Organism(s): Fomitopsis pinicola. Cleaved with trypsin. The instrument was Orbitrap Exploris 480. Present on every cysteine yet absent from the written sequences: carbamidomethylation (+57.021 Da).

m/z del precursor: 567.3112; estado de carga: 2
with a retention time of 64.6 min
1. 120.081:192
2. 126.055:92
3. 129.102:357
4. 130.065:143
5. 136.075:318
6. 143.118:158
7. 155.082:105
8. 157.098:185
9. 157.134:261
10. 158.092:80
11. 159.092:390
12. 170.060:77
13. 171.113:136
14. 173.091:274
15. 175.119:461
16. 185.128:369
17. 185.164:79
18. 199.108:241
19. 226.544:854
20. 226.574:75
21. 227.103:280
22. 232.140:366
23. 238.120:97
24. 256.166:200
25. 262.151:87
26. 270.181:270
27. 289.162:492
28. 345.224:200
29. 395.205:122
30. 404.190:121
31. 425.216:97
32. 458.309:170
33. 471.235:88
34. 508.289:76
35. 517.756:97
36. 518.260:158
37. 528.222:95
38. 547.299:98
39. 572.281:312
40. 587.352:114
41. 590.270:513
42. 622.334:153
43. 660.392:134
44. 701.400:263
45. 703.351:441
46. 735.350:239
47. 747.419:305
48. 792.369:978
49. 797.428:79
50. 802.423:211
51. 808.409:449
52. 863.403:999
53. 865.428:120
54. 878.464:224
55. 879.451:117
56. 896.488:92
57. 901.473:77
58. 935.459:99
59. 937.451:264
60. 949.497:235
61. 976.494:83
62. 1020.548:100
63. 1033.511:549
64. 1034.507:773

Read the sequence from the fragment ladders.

The precursor at m/z 567.3112 with charge 2+ has a neutral mass of 1132.608 Da.

From the C-terminus, the y series, with water plus one proton (19.018) as its origin:
y1 175.119: +156.101 = R
y3 345.224: +170.105 = a gap that may be A + V, or G + L/I (this step gives no order)
y5 547.299: +202.075 = a gap that may be A + M, or D + S (this step gives no order)
y6 660.392: +113.093 = L/I
y7 747.419: +87.027 = S
y8 878.464: +131.045 = M
y9 949.497: +71.033 = A
y10 1020.548: +71.051 = A
Final y -> MH+: 113.07 = L/I

b series, N-terminal residue first, counted from a proton (1.007):
b2 185.128: +184.121 = a gap that may be A + L/I (this step gives no order)
b3 256.166: +71.038 = A

Sequence with mass gaps: LAAMSL(202.075 Da)(170.105 Da)R. Each L may be isoleucine.

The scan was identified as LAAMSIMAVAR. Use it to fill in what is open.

The gap of 202.075 is MA, calculated 202.078.
The gap of 170.105 is VA, calculated 170.106.
The peptide's calculated mass is 1132.610 Da.

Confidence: firm
Interpreted peaks: 157.134 = a(2); 158.092 = y(1)-NH3; 175.119 = y(1); 185.128 = b(2); 256.166 = b(3); 345.224 = y(3); 547.299 = y(5); 660.392 = y(6); 747.419 = y(7); 878.464 = y(8); 949.497 = y(9); 1020.548 = y(10)
Likely also present: VGLAGYFYSR [z=2] - 157.098 = b(2); 262.151 = y(2); 270.181 = b(3); 425.216 = y(3); 572.281 = y(4); 735.350 = y(5); 792.369 = y(6); 863.403 = y(7); 976.494 = y(8); 1033.511 = y(9)